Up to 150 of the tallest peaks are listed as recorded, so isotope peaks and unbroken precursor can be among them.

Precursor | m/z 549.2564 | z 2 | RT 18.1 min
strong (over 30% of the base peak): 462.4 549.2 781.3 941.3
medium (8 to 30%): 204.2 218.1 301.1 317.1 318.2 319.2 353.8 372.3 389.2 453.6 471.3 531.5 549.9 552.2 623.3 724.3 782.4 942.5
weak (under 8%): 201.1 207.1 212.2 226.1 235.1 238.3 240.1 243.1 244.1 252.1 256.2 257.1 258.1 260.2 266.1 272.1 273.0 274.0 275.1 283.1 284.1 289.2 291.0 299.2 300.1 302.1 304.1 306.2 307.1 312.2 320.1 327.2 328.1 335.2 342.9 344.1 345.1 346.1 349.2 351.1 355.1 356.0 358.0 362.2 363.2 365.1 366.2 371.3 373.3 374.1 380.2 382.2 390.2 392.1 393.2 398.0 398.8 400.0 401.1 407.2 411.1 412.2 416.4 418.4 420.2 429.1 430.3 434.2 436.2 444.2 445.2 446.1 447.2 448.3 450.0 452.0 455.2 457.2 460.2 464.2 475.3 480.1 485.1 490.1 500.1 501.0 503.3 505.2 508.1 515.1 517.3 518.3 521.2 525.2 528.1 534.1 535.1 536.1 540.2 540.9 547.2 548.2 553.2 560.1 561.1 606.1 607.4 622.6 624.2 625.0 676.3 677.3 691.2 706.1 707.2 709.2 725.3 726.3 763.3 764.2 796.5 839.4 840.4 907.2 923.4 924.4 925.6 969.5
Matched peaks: 204.2 [y2+]; 301.1 [y3-NH3+]; 312.2 [y6++]; 317.1 [b3+]; 318.2 [y3+]; 389.2 [y4+]; 390.2 [y4+ isotope]; 457.2 [b5-H2O+]; 471.3 [y9++]; 540.2 [parent-H2O++]; 552.2 [y5+]; 553.2 [y5+ isotope]; 623.3 [y6+]; 624.2 [y6+ isotope]; 709.2 [b7+]; 724.3 [y7+]; 725.3 [y7+ isotope]; 763.3 [y8-H2O+]; 781.3 [y8+]; 782.4 [y8+ isotope]; 941.3 [y9+]; 942.5 [y9+ isotope]
Best match: GVC(cam)GTAYANGK 99%
Modified residues: carbamidomethylation on C3 | Molecular formula: C45H72N14O16S | Mass error: +1.0 ppm | Share of listed intensity explained: 39% | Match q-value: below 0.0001 | Protein's organism: Bacillus subtilis | Residues the ladder does not order: G1-V2, G10-K11

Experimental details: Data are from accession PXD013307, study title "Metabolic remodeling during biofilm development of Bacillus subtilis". Organism: Bacillus subtilis subsp. subtilis NCIB 3610 = ATCC 6051 = DSM 10. Recorded for this sample: strain: NCIB 3610; material: pellicle biofilm cells; time: 32 h. The protein sample was treated with trypsin for digestion. Fragmentation = HCD. MS2 resolution: low (0.5 m/z tolerance).